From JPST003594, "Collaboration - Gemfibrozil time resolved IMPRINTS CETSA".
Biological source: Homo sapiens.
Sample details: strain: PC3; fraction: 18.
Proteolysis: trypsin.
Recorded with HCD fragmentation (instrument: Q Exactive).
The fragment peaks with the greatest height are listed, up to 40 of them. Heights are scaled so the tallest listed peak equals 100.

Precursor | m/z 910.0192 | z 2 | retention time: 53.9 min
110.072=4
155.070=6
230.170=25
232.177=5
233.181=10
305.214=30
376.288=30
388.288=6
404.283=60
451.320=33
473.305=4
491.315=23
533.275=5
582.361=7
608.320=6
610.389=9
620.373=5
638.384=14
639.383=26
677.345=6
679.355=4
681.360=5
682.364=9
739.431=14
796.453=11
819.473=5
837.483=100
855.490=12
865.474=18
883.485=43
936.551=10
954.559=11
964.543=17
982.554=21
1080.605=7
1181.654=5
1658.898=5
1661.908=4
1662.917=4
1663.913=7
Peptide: [TMTpro]-VSFTGSVPTGMK[TMTpro] (99%)
Mods: a TMTpro tag on the N-terminus and a TMTpro tag on K12 | Molecular formula: C69[13C]14H137N15[15N]4O23S | Cleavages seen: 10 of 11 | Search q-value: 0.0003 | From protein: 4-trimethylaminobutyraldehyde dehydrogenase (ALDH9A1, P49189) | Position in protein: 228-239 | Measured neutral mass: 1818.024 Da
Interpreted peaks:
110.072=4 <unassigned>
155.070=6 <unassigned>
230.170=25 <unassigned>
232.177=5 <unassigned>
233.181=10 <unassigned>
305.214=30 <tag ion>
376.288=30 <a1>
388.288=6 <unassigned>
404.283=60 <b1>
451.320=33 <y1>
473.305=4 <b2-H2O>
491.315=23 <b2>
533.275=5 <unassigned>
582.361=7 <y2>
608.320=6 <unassigned>
610.389=9 <a3>
620.373=5 <b3-H2O>
638.384=14 <b3>
639.383=26 <y3>
677.345=6 <unassigned>
679.355=4 <unassigned>
681.360=5 <unassigned>
682.364=9 <unassigned>
739.431=14 <b4>
796.453=11 <b5>
819.473=5 <y5-H2O>
837.483=100 <y5>
855.490=12 <a6>
865.474=18 <b6-H2O>
883.485=43 <b6>
936.551=10 <y6>
954.559=11 <a7>
964.543=17 <b7-H2O>
982.554=21 <b7>
1080.605=7 <y8>
1181.654=5 <y9>
1658.898=5 <unassigned>
1661.908=4 <unassigned>
1662.917=4 <unassigned>
1663.913=7 <unassigned>